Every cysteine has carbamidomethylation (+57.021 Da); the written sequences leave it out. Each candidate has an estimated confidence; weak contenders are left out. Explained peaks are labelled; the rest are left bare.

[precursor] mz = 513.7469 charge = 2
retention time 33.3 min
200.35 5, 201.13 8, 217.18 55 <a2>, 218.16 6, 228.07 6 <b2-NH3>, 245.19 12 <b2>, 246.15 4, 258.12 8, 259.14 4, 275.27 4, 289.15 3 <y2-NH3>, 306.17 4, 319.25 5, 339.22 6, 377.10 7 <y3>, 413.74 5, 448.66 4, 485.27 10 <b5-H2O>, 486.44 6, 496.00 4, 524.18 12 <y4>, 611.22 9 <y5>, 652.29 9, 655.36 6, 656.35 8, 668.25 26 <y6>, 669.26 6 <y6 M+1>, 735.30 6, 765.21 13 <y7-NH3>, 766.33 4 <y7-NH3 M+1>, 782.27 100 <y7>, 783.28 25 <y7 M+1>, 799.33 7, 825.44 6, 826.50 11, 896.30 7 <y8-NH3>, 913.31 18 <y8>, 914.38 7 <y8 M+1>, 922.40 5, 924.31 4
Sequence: LMNGSFAMR [very high]
Calculated mass: 1025.4787 Da; Precursor mass error: +0.6 ppm; Intensity explained: 70%; Bonds covered: 6 of 8; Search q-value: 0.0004; Protein: Uncharacterized protein YlaL (ylaL, O07636); Location: 77-85; Protein's organism: Bacillus subtilis; Order not fixed by the main ion series: A7-R9

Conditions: This one is from Bacillus subtilis subsp. subtilis NCIB 3610 = ATCC 6051 = DSM 10. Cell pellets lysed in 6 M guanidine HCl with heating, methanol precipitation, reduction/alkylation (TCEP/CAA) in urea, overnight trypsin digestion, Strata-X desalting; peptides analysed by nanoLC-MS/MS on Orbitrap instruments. Protein cleavage by trypsin. Spectra were acquired by HCD fragmentation. Fragment masses are of low resolution, good to about 0.5 m/z.